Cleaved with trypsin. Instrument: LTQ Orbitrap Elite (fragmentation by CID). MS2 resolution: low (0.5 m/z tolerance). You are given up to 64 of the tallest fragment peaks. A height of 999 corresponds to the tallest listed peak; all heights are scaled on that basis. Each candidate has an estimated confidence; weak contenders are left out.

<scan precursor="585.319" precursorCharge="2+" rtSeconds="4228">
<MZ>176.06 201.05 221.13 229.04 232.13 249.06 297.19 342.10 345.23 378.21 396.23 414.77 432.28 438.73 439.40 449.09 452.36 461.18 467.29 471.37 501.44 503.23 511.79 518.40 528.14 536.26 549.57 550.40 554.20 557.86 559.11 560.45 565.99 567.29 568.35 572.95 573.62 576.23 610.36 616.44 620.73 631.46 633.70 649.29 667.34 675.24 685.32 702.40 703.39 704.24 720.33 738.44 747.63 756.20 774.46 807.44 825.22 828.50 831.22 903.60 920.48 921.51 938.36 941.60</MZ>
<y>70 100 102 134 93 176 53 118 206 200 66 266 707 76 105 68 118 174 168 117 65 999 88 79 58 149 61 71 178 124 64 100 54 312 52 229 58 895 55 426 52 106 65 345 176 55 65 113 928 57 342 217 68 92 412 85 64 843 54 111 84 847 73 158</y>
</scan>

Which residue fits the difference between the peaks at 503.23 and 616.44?
Taking the difference yields 113.21, in agreement with leucine or isoleucine (L/I), residue mass 113.08.

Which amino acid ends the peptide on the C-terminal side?
R (arginine).

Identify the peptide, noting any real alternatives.
FTFASLASLGR
Posterior probability: 0.99

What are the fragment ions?
  221.13 a2
  232.13 y2
  249.06 b2
  345.23 y3
  378.21 b3-H2O
  396.23 b3
  432.28 y4
  449.09 b4-H2O
  452.36 y9-H2O²⁺
  461.18 y9²⁺
  467.29 b4
  503.23 y5
  511.79 y10²⁺
  536.26 b5-H2O
  554.20 b5
  576.23 p-H2O²⁺
  616.44 y6
  649.29 b6-H2O
  667.34 b6
  685.32 y7-H2O
  703.39 y7
  704.24 y7 iso1
  720.33 b7-H2O
  738.44 b7
  774.46 y8
  807.44 b8-H2O
  920.48 b9-H2O
  921.51 y9
  938.36 b9

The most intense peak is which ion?
The annotation at m/z 503.23 is y5, which stands for the last 5 residues (ASLGR), charge 1+.

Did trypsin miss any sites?
It has none.